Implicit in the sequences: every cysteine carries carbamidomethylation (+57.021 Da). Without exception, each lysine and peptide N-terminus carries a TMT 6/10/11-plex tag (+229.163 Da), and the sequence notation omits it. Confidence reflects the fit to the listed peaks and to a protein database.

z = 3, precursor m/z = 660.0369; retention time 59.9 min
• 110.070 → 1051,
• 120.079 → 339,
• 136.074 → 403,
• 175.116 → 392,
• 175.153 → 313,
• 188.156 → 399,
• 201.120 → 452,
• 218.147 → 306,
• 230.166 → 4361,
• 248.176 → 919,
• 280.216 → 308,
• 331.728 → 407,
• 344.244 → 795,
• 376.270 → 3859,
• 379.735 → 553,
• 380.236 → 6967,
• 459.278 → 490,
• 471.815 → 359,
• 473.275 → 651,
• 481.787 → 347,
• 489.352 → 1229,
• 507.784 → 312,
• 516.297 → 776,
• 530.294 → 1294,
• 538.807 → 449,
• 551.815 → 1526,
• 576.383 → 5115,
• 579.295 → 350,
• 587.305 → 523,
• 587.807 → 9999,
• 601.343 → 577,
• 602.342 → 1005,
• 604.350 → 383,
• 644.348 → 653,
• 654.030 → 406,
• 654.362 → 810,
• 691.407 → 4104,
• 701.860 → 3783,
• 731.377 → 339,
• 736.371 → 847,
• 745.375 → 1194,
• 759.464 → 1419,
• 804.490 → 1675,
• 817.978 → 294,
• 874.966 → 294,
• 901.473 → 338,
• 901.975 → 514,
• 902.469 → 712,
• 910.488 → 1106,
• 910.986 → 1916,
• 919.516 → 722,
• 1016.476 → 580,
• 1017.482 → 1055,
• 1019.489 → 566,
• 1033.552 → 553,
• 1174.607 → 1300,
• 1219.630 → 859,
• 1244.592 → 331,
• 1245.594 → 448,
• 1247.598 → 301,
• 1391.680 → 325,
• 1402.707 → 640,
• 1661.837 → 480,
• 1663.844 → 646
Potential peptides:
1. KGDWNDIDSIK, 0.99
Modified residues: only the fixed ones
Elemental formula: C80[13C]12H147N18[15N]3O26
Calculated monoisotopic mass: 1977.1140 Da
Backbone bonds with an ion: 9 of 10
Protein: Polypeptide N-acetylgalactosaminyltransferase 2 (Galnt2, Q6PB93)
Species: Mus musculus
Fragment assignments: y1+ (376.27), y2+ (489.35), y3+ (576.38), y4+ (691.41), y5+ (804.49), y6+ (919.52), y7+ (1033.55), y8+ (1219.63), y10+ (1391.68), b3+ (759.46), b3++ (380.24), b4++ (473.28), b5++ (530.29), b6+ (1174.61), b6++ (587.81), b7++ (644.35), b8+ (1402.71), b8++ (701.86), b9++ (745.38), b6-NH3++ (579.30), b9-H2O++ (736.37), parent-H2O+++ (654.03), parent-NH3+++ (654.36), SI internal (201.12), intact tag (230.17)

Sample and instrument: Organism of origin: Mus musculus. The sample: run type: fraction series; material: striatum; mixed conditions: vehicle + L-dopa and sitagliptin + L-dopa; fraction: fraction 01. Enzyme: trypsin. Instrument and fragmentation method: Orbitrap Exploris 240, HCD.